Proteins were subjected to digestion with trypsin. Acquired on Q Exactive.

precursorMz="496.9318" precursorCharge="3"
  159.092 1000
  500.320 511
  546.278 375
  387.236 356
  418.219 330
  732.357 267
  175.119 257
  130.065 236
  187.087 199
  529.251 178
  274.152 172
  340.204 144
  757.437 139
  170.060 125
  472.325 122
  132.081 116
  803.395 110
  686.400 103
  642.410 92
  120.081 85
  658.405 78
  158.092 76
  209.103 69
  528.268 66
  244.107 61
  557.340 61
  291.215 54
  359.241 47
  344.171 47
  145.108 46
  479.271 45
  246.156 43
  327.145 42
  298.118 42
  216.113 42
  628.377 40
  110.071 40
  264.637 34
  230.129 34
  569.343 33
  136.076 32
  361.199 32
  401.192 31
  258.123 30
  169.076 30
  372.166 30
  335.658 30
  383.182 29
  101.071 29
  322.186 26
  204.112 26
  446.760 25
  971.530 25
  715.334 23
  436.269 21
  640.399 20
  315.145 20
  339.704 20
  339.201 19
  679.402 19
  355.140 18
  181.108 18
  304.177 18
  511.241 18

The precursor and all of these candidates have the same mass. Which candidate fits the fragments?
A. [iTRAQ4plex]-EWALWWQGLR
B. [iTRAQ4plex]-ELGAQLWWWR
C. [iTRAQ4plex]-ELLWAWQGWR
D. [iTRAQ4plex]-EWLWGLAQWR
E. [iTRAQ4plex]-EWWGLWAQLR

C; [iTRAQ4plex]-ELLWAWQGWR. Count of matched b and y ions: 2 for A, 4 for B, 11 for C, 3 for D and 2 for E.

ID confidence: 99%
Identified fragments:
- 101.071: imm(Q)
- 145.108: intact tag
- 158.092: y1-NH3
- 159.092: imm(W)
- 175.119: y1
- 216.113: internal-GW-CO
- 230.129: internal-WA-CO
- 244.107: internal-GW
- 246.156: a1
- 258.123: internal-WA
- 274.152: b1
- 315.145: internal-WQ
- 344.171: y2-NH3
- 359.241: a2
- 361.199: y2
- 372.166: internal-WQG
- 387.236: b2
- 401.192: y3-NH3
- 418.219: y3
- 472.325: a3
- 500.320: b3
- 528.268: y4-H2O
- 529.251: y4-NH3
- 546.278: y4
- 658.405: a4
- 686.400: b4
- 715.334: y5-NH3
- 732.357: y5
- 757.437: b5
- 803.395: y6